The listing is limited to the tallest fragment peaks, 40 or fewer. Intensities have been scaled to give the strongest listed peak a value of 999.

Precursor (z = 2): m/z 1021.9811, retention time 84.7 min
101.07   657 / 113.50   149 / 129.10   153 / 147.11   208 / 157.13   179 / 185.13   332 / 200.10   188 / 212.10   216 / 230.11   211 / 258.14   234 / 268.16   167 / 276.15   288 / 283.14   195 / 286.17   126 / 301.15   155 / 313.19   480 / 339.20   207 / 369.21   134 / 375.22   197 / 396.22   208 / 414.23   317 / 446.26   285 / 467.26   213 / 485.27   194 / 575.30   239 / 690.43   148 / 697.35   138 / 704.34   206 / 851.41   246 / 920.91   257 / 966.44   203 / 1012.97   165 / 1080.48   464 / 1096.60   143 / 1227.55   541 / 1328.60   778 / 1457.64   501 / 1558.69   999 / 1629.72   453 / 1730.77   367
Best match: LAQTATETFNDFEEAVEK, 0.99
Mods: none
Elemental formula: C89H135N21O34
Calculated mass: 2041.9480 Da
Share of listed intensity explained: 91%
Backbone bonds with an ion: 16 of 17
Observed mass: 2041.948 Da
What each peak is: 101.07 -> imm(Q); 129.10 -> y1-H2O; 147.11 -> y1; 157.13 -> a2; 185.13 -> b2; 200.10 -> AQ internal; 212.10 -> QT-H2O internal; 230.11 -> QT internal; 258.14 -> y2-H2O; 276.15 -> y2; 283.14 -> AQT-H2O internal; 301.15 -> AQT internal; 313.19 -> b3; 375.22 -> y3; 396.22 -> b4-H2O; 414.23 -> b4; 446.26 -> y4; 467.26 -> b5-H2O; 485.27 -> b5; 575.30 -> y5; 697.35 -> b7-H2O; 704.34 -> y6; 851.41 -> y7; 920.91 -> y16-H2O++; 966.44 -> y8; 1012.97 -> prec-H2O++; 1080.48 -> y9; 1227.55 -> y10; 1328.60 -> y11; 1457.64 -> y12; 1558.69 -> y13; 1629.72 -> y14; 1730.77 -> y15

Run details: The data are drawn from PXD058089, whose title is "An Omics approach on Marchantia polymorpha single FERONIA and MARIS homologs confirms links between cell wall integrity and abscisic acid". Source organism: Marchantia polymorpha. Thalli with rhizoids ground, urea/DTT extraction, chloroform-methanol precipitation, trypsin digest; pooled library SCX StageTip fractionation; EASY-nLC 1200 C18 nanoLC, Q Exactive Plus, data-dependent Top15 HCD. Experimental condition: run type: fraction series; material: thallus with rhizoids; pooled conditions: Tak-1, Tak-2, Mpfer-1, Mpmri-1; extract: strong cation exchange fractionation; fraction: SCX fraction 5. Enzyme used for proteolysis: trypsin. Recorded with HCD fragmentation (instrument: Q Exactive Plus).